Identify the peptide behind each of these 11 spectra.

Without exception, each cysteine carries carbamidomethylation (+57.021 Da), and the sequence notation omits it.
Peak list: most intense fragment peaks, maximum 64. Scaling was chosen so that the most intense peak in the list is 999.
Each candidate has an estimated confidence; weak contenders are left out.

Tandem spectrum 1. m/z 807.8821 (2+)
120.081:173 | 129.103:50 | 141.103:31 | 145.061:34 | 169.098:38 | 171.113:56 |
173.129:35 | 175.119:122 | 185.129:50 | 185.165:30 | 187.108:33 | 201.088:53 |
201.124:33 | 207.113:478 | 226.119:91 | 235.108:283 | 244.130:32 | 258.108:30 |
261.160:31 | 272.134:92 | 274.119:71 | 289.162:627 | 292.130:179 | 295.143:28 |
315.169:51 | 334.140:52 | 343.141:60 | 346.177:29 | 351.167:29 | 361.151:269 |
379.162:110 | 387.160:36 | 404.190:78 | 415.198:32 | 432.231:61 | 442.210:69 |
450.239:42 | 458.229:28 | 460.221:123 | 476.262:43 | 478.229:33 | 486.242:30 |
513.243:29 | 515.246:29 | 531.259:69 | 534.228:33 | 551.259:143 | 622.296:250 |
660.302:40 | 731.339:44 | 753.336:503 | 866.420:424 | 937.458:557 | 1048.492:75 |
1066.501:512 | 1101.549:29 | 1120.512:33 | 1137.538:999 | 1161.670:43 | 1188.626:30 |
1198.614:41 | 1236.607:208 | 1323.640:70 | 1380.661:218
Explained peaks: 175.119 = y1+; 289.162 = y2+; 404.190 = y3+; 551.259 = y4+; 622.296 = y5+; 753.336 = y6+; 866.420 = y7+; 937.458 = y8+; 1066.501 = y9+; 1137.538 = y10+; 1236.607 = y11+; 1323.640 = y12+; 1380.661 = y13+; 235.108 = b2+; 292.130 = b3+; 379.162 = b4+; 478.229 = b5+; 272.134 = y2-NH3+; 387.160 = y3-NH3+; 534.228 = y4-NH3+; 1048.492 = y9-H2O+; 1120.512 = y10-NH3+; 274.119 = b3-H2O+; 361.151 = b4-H2O+; 460.221 = b5-H2O+; 531.259 = b6-H2O+; 660.302 = b7-H2O+; 731.339 = b8-H2O+; 207.113 = a2+; 351.167 = a4+; 450.239 = a5+; 145.061 = internal GS; 169.098 = internal SV-H2O; 171.113 = internal VA; 185.129 = internal AI; 187.108 = internal SV; 201.088 = internal AE; 226.119 = internal GSV-H2O; 244.130 = internal GSV; 315.169 = internal GSVA; 334.140 = internal AFD; 120.081 = imm. F
Ranking:
- SFGSVAEAIMAFDNR (very strong)
Molecular formula: C70H107N19O23S
Theoretical neutral mass: 1613.7508 Da
Protein's organism: Streptomyces rimosus
Measured neutral mass: 1613.750 Da

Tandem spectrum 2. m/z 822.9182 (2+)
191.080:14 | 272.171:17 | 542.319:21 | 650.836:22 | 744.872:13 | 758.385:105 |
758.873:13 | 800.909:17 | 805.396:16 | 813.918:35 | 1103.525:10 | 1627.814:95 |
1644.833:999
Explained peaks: 272.171 = y2+; 542.319 = y5+; 650.836 = y13++; 758.873 = y15++; 1103.525 = b11+; 813.918 = precursor-H2O++; 1644.833 = precursor+
Ranking:
- KSEATGTEAVEGGRPR (strong)
Molecular formula: C66H113N23O26
Theoretical neutral mass: 1643.8227 Da
Protein's organism: Streptomyces rimosus
Measured neutral mass: 1643.822 Da

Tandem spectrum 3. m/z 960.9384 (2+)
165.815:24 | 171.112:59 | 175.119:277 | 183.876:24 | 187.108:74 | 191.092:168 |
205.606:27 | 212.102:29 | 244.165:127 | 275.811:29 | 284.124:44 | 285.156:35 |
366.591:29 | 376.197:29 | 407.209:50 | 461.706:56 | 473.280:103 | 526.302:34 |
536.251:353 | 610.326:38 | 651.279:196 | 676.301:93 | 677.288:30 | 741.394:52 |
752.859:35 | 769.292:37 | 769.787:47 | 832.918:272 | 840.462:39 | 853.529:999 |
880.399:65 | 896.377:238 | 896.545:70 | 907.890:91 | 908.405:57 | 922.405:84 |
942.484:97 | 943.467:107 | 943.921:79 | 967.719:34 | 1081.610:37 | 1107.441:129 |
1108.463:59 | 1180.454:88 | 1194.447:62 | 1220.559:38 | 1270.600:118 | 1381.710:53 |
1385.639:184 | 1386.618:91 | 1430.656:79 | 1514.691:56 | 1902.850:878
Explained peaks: 175.119 = y1+; 407.209 = y3+; 536.251 = y4+; 651.279 = y5+; 922.405 = y7+; 752.859 = y13++; 1270.600 = b12+; 1385.639 = b13+; 1514.691 = b14+; 1107.441 = y9-NH3+; 1430.656 = y12-NH3+
Ranking:
- STNNGPLISDRDDEMTR (strong)
Molecular formula: C75H125N25O32S
Theoretical neutral mass: 1919.8643 Da
Protein's organism: Streptomyces rimosus
Measured neutral mass: 1919.862 Da

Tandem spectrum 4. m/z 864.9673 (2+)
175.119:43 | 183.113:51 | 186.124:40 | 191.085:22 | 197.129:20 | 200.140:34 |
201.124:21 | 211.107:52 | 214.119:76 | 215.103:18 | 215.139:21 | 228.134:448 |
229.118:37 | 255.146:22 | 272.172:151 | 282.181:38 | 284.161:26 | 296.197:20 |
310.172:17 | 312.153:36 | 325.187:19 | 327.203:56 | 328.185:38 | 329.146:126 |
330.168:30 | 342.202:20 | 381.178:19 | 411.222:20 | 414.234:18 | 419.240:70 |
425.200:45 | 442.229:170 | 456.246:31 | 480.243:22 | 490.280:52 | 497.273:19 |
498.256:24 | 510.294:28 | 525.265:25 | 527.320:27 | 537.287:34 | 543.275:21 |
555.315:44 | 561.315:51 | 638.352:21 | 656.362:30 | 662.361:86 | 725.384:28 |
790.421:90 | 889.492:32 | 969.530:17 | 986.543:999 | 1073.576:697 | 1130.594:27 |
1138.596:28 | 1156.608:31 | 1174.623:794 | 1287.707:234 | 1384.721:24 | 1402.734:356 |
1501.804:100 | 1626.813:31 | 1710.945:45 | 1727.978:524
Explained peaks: 175.119 = y1+; 272.172 = y2+; 419.240 = y3+; 490.280 = y4+; 561.315 = y5+; 662.361 = y6+; 790.421 = y7+; 889.492 = y8+; 986.543 = y9+; 1073.576 = y10+; 537.287 = y10++; 1174.623 = y11+; 1287.707 = y12+; 1402.734 = y13+; 1501.804 = y14+; 228.134 = b2+; 327.203 = b3+; 442.229 = b4+; 555.315 = b5+; 656.362 = b6+; 255.146 = y2-NH3+; 1156.608 = y11-H2O+; 1384.721 = y13-H2O+; 211.107 = b2-NH3+; 425.200 = b4-NH3+; 638.352 = b6-H2O+; 725.384 = b7-H2O+; 200.140 = a2+; 414.234 = a4+; 527.320 = a5+; 186.124 = internal NV-CO; 197.129 = internal PV; 201.124 = internal DL-CO; 214.119 = internal NV; 215.103 = internal VD; 215.139 = internal LT; 229.118 = internal DL; 284.161 = internal SPV; 312.153 = internal DLT-H2O; 325.187 = internal PVQ; 328.185 = internal VDL; 329.146 = internal NVD; 330.168 = internal DLT; 497.273 = internal PVQTA
Ranking:
- LNVDLTSPVQTAAFPR (very strong)
Molecular formula: C77H125N21O24
Theoretical neutral mass: 1727.9206 Da
Protein's organism: Streptomyces rimosus
Measured neutral mass: 1727.920 Da

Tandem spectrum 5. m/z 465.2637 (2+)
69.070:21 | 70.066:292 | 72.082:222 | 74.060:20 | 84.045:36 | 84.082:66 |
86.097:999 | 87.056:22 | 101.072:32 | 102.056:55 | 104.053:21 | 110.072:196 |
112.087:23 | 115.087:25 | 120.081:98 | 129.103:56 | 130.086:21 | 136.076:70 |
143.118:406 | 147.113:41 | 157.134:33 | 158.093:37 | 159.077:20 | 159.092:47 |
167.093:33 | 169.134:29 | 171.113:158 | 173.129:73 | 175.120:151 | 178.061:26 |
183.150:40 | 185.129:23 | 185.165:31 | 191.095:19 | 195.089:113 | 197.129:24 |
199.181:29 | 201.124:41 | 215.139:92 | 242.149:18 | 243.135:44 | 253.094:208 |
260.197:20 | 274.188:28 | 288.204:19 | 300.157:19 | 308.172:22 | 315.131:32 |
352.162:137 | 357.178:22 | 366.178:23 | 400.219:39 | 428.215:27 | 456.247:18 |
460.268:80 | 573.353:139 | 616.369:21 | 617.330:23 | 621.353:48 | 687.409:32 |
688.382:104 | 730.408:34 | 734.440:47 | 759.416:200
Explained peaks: 175.120 = y1+; 274.188 = y2+; 460.268 = y3+; 573.353 = y4+; 688.382 = y5+; 759.416 = y6+; 171.113 = b2+; 242.149 = b3+; 357.178 = b4+; 158.093 = y1-NH3+; 143.118 = a2+; 157.134 = internal LA-CO; 185.129 = internal LA; 300.157 = internal LAD; 72.082 = imm. V; 86.097 = imm. L/I; 112.087 = imm. R-NH3; 159.092 = imm. W
Ranking:
- GLADLWVR (very strong)
Molecular formula: C43H68N12O11
Theoretical neutral mass: 928.5131 Da
Protein's organism: Streptomyces rimosus
Measured neutral mass: 928.513 Da

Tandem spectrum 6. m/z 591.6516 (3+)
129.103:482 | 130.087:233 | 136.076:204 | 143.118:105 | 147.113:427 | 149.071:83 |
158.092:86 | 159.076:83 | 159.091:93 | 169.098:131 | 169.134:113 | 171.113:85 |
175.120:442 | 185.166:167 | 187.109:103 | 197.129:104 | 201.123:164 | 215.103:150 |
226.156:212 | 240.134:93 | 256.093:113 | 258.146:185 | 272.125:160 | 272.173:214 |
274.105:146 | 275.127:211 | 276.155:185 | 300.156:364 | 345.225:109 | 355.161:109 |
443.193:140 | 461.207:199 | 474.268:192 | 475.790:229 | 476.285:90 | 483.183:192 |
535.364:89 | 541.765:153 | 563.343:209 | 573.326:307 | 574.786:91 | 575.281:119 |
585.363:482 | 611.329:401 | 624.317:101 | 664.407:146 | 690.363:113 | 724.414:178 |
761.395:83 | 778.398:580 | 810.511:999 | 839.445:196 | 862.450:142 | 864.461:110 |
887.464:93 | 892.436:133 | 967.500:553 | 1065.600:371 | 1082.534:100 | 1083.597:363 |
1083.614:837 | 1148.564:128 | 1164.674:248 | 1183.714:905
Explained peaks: 175.120 = y1+; 272.173 = y2+; 624.317 = y5+; 778.398 = y7+; 892.436 = y8+; 1148.564 = y11+; 574.786 = y11++; 300.156 = b3+; 158.092 = y1-NH3+; 159.076 = a2+
Ranking:
- ADLIIVAGQNPGTNHPR (strong)
Molecular formula: C76H125N25O24
Theoretical neutral mass: 1771.9329 Da
Protein's organism: Streptomyces rimosus
Measured neutral mass: 1771.933 Da

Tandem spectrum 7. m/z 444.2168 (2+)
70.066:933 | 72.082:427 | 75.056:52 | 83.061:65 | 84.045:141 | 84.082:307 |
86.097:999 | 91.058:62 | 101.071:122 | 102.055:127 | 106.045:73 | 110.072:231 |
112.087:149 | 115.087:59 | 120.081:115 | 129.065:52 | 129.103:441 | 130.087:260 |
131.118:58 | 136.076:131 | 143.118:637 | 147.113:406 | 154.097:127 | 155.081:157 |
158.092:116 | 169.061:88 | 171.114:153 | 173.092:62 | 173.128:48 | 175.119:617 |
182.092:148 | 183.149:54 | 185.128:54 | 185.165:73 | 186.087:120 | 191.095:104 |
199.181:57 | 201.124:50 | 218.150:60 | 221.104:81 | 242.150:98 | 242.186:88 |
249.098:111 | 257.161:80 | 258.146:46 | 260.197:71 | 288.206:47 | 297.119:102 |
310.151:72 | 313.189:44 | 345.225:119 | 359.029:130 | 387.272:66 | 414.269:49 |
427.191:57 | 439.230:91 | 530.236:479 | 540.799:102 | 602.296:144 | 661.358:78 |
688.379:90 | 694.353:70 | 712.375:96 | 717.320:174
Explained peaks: 175.119 = y1+; 439.230 = y3+; 602.296 = y4+; 717.320 = y5+; 171.114 = b2+; 158.092 = y1-NH3+; 143.118 = a2+; 258.146 = a3+; 86.097 = imm. L/I; 112.087 = imm. R-NH3; 136.076 = imm. Y
Ranking:
- GLDYYTR (strong)
Molecular formula: C40H58N10O13
Theoretical neutral mass: 886.4185 Da
Protein's organism: Streptomyces rimosus
Measured neutral mass: 886.419 Da

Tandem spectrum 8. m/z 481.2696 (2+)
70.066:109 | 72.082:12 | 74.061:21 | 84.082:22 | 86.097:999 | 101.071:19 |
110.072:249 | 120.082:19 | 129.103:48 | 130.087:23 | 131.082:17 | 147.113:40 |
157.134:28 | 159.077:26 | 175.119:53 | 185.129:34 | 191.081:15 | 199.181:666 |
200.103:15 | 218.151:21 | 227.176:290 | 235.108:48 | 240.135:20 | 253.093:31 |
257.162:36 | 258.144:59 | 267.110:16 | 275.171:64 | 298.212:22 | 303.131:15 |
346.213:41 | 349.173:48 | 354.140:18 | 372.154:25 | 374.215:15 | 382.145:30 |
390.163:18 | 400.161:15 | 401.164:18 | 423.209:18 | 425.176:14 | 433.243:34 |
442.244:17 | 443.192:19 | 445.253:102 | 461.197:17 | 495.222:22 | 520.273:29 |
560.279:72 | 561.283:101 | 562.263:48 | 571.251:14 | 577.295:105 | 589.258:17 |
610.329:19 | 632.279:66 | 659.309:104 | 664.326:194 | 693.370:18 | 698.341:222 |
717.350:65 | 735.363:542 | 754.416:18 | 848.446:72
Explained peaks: 147.113 = y1+; 275.171 = y2+; 433.243 = y4+; 520.273 = y5+; 577.295 = y6+; 664.326 = y7+; 735.363 = y8+; 848.446 = y9+; 227.176 = b2+; 298.212 = b3+; 129.103 = y1-H2O+; 130.087 = y1-NH3+; 257.162 = y2-H2O+; 258.144 = y2-NH3+; 717.350 = y8-H2O+; 199.181 = a2+; 131.082 = internal AS-CO; 157.134 = internal LA-CO; 159.077 = internal AS; 185.129 = internal LA; 200.103 = internal AQ; 303.131 = internal ASGS; 84.082 = imm. K-NH3; 86.097 = imm. L/I; 101.071 = imm. Q
Ranking:
- LLASGSSAQK (very strong)
Molecular formula: C40H72N12O15
Theoretical neutral mass: 960.5240 Da
Protein's organism: Streptomyces rimosus
Measured neutral mass: 960.525 Da

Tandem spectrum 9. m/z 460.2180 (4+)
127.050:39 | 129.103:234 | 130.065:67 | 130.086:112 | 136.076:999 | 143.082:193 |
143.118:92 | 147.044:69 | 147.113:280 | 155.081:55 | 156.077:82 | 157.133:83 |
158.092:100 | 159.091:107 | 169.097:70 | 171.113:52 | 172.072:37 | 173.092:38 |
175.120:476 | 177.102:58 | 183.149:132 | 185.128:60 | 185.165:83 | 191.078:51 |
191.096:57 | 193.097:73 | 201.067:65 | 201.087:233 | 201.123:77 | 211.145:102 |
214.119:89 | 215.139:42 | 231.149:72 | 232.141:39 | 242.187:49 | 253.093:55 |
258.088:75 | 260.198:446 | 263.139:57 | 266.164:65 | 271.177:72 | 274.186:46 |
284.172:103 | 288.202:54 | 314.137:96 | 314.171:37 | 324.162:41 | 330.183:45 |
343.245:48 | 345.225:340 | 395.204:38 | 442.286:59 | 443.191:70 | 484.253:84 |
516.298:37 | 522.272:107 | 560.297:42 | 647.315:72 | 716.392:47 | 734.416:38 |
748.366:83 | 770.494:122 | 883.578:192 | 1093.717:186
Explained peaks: 147.113 = y1+; 284.172 = y2+; 484.253 = y4+; 647.315 = y5+; 324.162 = y5++; 748.366 = y6+; 129.103 = y1-H2O+; 130.086 = y1-NH3+; 266.164 = y2-H2O+; 395.204 = y3-H2O+; 193.097 = a2+; 136.076 = imm. Y
Ranking:
- YGNASVHDFVTYAEHK (strong)
Molecular formula: C83H116N22O26
Theoretical neutral mass: 1836.8431 Da
Protein's organism: Streptomyces rimosus
Measured neutral mass: 1836.843 Da

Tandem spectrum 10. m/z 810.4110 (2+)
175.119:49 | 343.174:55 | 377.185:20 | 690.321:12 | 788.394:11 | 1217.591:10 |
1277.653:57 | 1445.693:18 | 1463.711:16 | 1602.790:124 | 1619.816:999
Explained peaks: 175.119 = y1+; 1277.653 = y11+; 1463.711 = y13+; 343.174 = b3+; 690.321 = b6+; 1217.591 = b11+; 1445.693 = b13+; 1619.816 = precursor+
Ranking:
- RADFAEIATQNVER (strong)
Molecular formula: C68H110N22O24
Theoretical neutral mass: 1618.8063 Da
Protein's organism: Streptomyces rimosus
Measured neutral mass: 1618.807 Da

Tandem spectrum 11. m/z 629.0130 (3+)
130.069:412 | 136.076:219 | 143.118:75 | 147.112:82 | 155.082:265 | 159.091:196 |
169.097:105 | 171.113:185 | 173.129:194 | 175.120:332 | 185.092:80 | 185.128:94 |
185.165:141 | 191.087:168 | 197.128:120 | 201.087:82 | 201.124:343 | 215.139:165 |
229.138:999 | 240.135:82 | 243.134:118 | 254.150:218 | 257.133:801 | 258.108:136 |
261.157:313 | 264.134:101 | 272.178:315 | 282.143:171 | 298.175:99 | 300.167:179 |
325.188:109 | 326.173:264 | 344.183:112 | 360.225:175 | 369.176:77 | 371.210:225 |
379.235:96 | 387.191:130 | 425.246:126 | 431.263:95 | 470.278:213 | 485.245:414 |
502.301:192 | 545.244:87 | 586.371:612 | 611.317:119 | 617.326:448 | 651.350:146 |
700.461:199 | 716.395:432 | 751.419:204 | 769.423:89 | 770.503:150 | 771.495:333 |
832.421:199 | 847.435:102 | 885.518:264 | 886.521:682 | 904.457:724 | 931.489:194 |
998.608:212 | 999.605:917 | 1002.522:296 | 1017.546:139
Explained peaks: 147.112 = y1+; 261.157 = y3+; 360.225 = y4+; 431.263 = y5+; 502.301 = y6+; 617.326 = y7+; 716.395 = y8+; 847.435 = y9+; 904.457 = y10+; 1017.546 = y11+; 300.167 = b2+; 371.210 = b3+; 470.278 = b4+; 769.423 = b7+; 651.350 = y14-NH3++; 751.419 = b7-H2O+; 272.178 = a2+; 258.108 = internal DAA; 298.175 = internal VPT; 159.091 = imm. W
Ranking:
- WIAVPTTVLGMVDAAVGGK (very strong)
Molecular formula: C86H141N21O24S
Theoretical neutral mass: 1884.0179 Da
Protein's organism: Streptomyces rimosus
Measured neutral mass: 1884.017 Da

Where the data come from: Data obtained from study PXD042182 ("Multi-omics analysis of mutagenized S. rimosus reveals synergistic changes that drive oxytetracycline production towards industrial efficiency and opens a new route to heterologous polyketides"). Sampled organism(s): Streptomyces rimosus subsp. rimosus. Digestion of the proteins employed trypsin. The data come from Q Exactive HF. These are deconvoluted peaks, so an ion of higher charge, the precursor included, can appear at its 1+ m/z.